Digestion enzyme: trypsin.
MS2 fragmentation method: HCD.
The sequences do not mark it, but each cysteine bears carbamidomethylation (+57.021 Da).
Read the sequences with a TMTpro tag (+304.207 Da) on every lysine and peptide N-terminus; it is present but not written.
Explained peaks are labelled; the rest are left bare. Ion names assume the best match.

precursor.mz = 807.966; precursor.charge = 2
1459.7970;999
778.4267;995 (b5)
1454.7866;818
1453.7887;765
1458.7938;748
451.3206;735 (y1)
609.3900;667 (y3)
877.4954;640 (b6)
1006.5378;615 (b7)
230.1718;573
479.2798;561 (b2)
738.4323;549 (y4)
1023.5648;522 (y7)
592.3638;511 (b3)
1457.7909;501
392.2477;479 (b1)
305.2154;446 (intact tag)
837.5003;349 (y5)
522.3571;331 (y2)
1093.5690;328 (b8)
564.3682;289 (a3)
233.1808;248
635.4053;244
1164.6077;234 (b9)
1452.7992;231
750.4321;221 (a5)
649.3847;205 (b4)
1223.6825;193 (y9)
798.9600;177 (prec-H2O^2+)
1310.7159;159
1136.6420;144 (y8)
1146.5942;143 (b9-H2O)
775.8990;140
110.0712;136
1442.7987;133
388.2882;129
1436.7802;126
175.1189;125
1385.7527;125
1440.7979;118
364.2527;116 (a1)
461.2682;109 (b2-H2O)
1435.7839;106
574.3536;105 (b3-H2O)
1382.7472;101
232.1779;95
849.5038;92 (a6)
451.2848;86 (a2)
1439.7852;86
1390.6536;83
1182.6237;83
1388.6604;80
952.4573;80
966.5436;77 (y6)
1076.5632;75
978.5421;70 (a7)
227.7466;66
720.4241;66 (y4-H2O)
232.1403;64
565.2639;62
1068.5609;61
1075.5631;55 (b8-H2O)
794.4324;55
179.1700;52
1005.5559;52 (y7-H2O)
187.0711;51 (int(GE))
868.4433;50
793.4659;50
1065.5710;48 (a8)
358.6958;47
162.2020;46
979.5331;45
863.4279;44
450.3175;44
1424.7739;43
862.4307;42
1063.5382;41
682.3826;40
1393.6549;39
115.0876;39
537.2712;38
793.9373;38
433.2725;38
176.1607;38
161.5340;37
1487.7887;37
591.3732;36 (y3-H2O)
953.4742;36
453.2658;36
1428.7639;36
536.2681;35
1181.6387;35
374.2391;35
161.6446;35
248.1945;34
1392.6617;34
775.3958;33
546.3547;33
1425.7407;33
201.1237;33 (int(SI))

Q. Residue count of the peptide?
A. Length: 10 residues.

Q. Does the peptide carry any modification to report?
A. No, there is none to report.

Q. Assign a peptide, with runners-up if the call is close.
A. SSIGEVESAK (0.99)

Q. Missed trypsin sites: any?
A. No missed cleavages.

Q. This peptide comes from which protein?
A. ELAV-like protein 1 (ELAVL1, Q15717), residues 41 to 50.

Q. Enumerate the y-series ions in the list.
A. y1, y2, y3, y4, y5, y6, y7, y8 and y9.